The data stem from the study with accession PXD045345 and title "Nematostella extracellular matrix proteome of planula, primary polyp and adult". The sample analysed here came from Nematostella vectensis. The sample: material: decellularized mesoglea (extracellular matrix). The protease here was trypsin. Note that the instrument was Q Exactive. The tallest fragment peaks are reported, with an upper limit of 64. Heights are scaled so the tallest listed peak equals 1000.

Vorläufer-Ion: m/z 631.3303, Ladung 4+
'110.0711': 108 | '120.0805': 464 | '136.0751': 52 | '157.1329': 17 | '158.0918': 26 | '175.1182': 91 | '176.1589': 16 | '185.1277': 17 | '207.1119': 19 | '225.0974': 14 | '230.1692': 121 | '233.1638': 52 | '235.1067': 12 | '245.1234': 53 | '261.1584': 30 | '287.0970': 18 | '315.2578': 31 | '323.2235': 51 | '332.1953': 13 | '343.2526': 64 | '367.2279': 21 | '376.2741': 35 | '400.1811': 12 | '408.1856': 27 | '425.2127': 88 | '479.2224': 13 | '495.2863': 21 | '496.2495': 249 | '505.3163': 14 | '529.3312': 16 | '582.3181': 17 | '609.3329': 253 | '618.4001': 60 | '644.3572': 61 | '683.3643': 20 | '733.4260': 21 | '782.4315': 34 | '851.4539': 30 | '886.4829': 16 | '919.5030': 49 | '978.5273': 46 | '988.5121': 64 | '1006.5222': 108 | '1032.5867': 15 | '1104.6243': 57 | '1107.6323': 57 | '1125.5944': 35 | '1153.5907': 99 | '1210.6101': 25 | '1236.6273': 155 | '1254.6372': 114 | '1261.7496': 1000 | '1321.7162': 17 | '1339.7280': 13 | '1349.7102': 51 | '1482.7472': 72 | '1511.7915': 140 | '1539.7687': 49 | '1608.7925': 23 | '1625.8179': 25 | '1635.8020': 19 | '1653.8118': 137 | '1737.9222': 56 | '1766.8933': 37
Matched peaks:
- Imm-F, 120.0805
- y5, 609.3329
- y4, 496.2495
- b10-18, 1236.6273
- b14, 1653.8118
- intact tag, 230.1692
- b10, 1254.6372
- b8, 1006.5222
- Imm-H, 110.0711
- b9, 1153.5907
- y1, 175.1182
- y3, 425.2127
- b12, 1482.7472
- b8-18, 988.5121
- y2-17, 245.1234
- Imm-Y, 136.0751
- int LF-28, 233.1638
- b11-18, 1349.7102
- b13, 1539.7687
- a8, 978.5273
- b15, 1766.8933
- a9, 1125.5944
- b6, 782.4315
- b7-18, 851.4539
- int LF, 261.1584
- y3-17, 408.1856
- y1-17, 158.0918
- a14, 1625.8179
- b3, 495.2863
- b1, 367.2279
- b5, 683.3643
- int AY-28, 207.1119
- b14-18, 1635.8020
- int DGN, 287.0970
- int LA, 185.1277
- b4, 582.3181
- int LA-28, 157.1329
- int SH, 225.0974
- y4-17, 479.2224
- int FLA, 332.1953
- int IDGN, 400.1811
- int AY, 235.1067
Candidate: [+229.1629]-HGASTVSHFTIDGNLFLAYSR
Estimated confidence: 0.99
Modified residues: a TMT 6/10/11-plex tag on the N-terminus; Calculated mass: 2521.2917 Da; Precursor error: +0.2 ppm; Intensity explained: 61%; Backbone bonds with an ion: 16 of 20; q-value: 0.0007; Precursor neutral mass: 2521.292 Da; Residues the ladder does not order: G2-A3, S7-H8, I11-D12, Y19-S20